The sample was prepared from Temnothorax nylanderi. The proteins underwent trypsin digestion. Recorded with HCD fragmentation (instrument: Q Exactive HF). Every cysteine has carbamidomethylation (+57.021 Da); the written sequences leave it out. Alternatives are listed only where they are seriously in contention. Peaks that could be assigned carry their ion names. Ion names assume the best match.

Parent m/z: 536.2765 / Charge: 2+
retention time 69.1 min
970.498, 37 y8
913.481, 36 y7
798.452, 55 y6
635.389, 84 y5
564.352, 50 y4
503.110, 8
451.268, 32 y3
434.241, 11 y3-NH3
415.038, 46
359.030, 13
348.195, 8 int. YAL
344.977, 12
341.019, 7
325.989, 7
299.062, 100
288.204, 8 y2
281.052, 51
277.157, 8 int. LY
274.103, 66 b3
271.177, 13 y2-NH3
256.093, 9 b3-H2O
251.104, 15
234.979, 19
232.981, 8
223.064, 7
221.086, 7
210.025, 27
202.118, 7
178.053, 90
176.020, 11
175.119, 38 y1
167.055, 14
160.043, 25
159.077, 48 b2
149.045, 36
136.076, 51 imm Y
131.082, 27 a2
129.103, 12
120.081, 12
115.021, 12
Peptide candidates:
1. TGN[Deamidated]YALYLR 99%
Formula: C49H74N12O15 | Mass error: -1.1 ppm | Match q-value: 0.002 | Protein: Venom dipeptidyl peptidase 4 (DBV15_05223, A0A4S2KLZ2) | Location: 315-323 | Measured neutral mass: 1070.538 Da | Residues the ladder does not order: none